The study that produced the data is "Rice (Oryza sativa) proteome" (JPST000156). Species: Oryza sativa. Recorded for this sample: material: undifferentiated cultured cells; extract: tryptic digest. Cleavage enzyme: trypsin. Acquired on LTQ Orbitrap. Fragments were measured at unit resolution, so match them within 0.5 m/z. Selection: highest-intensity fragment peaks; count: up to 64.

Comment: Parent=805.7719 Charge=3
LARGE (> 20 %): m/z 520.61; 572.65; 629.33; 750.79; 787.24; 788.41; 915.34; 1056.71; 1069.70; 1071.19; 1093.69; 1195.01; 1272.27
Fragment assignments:
1056.71,y9
572.65,y10++ +S
629.33,y11++ +L
750.79,y13++ +DE
915.34,b8
1071.19,b19++
First choice: IFISELLVDELSPQSQDIIQK
Estimated confidence: about even, 60%
Observed mass: 2414.294 Da